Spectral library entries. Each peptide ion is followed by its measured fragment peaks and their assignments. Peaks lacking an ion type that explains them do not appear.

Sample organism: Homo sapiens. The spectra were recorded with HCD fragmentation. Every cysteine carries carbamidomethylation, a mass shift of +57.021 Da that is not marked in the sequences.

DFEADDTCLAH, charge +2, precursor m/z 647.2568
102.055 6 imm(E)
110.072 9 imm(H)
120.081 20 imm(F)
156.077 18 y1
173.092 3 internal EA-28
183.077 3 internal EA-18
185.128 2 internal LA
201.087 2 internal EA
209.103 2 y2-18
227.114 12 y2
235.108 100 a2
245.092 3 b2-18
249.123 2 internal FE-28
263.103 28 b2
277.117 3 internal FE
340.198 6 y3
345.158 3 internal CLA
374.135 2 b3-18
375.173 1 internal TCL
392.146 10 b3
407.163 1 y7-18^2
500.230 6 y4
601.278 7 y5
716.307 6 y6
813.316 2 y7-18
831.331 14 y7
902.369 17 y8
1013.404 3 y9-18
1031.414 7 y9
Confidence: 99%

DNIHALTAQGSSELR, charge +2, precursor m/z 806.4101
110.072 44 imm(H)
175.119 19 y1
181.108 4 internal HA-28
209.103 23 internal HA
212.066 3 b2-18
213.051 3 b2-17
230.077 33 b2
251.150 6 internal IH
288.203 29 y2
322.188 12 internal IHA
414.237 3 internal LTAQ
452.226 18 a4
463.194 8 b4-17
480.220 51 b4
523.260 16 a5
534.235 8 b5-17
551.258 58 b5
591.309 3 y5
635.331 23 y12^2
648.330 26 y6
664.342 21 b6
747.375 9 b7-18
758.387 3 y7-18
759.363 8 y7-17
765.393 4 b7
776.391 23 y7
818.409 4 b8-18
847.428 46 y8
930.462 3 y9-18
931.474 3 y9-18 isotope
948.474 86 y9
964.481 3 b9
1044.539 4 y10-17
1061.562 82 y10
1114.595 7 y11-18
1132.596 100 y11
1269.659 28 y12
Confidence: 99%

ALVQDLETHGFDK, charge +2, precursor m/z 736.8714
101.071 16 imm(Q)
110.072 20 imm(H)
120.081 50 imm(F)
129.102 30 y1-18
130.086 34 y1-17
147.113 49 y1
157.134 61 a2
185.129 100 b2
215.139 14 internal LE-28
228.135 30 internal VQ
243.133 6 internal LE
262.141 15 y2
284.197 10 b3
343.162 16 internal VQD
466.232 27 y4
586.767 34 y10-17^2
595.277 23 y10^2
603.282 20 y5
644.813 33 y11^2
704.335 24 y6
833.378 26 y7
946.469 34 y8
1061.492 64 y9
1172.513 25 y10-17
1189.549 39 y10
Confidence: 99%